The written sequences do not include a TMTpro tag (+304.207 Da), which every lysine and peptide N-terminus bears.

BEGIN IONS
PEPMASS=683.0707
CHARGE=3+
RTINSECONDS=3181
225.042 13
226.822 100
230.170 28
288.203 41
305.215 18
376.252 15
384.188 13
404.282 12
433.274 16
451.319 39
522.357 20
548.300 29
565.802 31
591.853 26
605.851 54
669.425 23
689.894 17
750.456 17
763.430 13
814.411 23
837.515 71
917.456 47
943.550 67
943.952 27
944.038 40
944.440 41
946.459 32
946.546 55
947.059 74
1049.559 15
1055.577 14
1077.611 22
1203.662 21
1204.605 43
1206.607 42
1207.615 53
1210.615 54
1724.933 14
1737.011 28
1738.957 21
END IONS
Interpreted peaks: 837.515 [y5]; 605.851 [b6²⁺]; 451.319 [y1]; 548.300 [b3]; 669.425 [y3]; 522.357 [y2]; 305.215 [tag ion]; 689.894 [b8²⁺]; 750.456 [y8²⁺]; 433.274 [b2]; 376.252 [b1]; 763.430 [b9²⁺]
Best match: AGDKTEPAFAK
Confidence in the match: 99%
Next best: -
Modifications: only the fixed ones
Elemental formula: C74[13C]21H154N16[15N]6O26
Monoisotopic mass: 2046.1931 Da
Error: -1.4 ppm
Explained intensity: 25%
Cleavages seen: 7 of 10
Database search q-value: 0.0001
Protein: Uncharacterized protein (Bd3668, Q6MH86)
Location: 294-304
Taxon: Bdellovibrio bacteriovorus

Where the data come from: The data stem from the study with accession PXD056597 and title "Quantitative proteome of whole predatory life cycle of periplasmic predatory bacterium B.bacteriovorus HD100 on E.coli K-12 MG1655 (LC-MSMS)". Organism: Bdellovibrio bacteriovorus HD100. Experimental condition: strain: HD100 and K-12 MG1655; material: cell pellet; genotype: wild type; medium: Ca/HEPES buffer. Proteins were cut into peptides with trypsin. The instrument was Orbitrap Fusion Lumos.